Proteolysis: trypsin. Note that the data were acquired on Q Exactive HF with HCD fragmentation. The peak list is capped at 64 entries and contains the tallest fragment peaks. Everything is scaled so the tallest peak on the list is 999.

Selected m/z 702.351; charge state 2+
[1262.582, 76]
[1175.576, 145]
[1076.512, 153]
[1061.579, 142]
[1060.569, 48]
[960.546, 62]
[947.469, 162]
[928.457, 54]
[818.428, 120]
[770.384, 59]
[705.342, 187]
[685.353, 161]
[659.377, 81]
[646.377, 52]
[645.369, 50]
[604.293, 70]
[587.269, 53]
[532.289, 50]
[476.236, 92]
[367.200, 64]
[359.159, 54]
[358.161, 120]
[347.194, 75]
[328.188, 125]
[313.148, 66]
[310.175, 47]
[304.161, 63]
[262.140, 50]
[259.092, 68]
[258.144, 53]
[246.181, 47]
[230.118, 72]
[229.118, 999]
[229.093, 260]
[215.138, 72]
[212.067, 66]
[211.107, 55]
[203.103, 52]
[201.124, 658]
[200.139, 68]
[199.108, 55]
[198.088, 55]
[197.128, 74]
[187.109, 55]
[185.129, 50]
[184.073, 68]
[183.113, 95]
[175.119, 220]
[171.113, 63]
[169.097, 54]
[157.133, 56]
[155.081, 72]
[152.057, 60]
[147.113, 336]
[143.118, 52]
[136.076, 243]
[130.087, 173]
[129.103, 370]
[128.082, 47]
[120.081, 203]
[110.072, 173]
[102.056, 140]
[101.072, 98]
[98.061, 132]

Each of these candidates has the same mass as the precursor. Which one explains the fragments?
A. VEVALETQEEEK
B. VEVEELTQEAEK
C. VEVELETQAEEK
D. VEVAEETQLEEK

B, which is VEVEELTQEAEK.

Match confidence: almost certain, 99%
Ions assigned: y1 at 147.11, y3 at 347.19, y4 at 476.24, y5 at 604.29, y6 at 705.34, y7 at 818.43, y8 at 947.47, y9 at 1076.51, y10 at 1175.58, b2 at 229.12, b3 at 328.19, b8 at 928.46, y1-H2O at 129.10, y1-NH3 at 130.09, y2-H2O at 258.14, y5-NH3 at 587.27, b2-H2O at 211.11, b3-H2O at 310.18, a2 at 201.12, int(LT-H2O) at 197.13, int(LT) at 215.14, int(EE) at 259.09, int(EVE) at 358.16, int(TQE) at 359.16, imm Q at 101.07, imm E at 102.06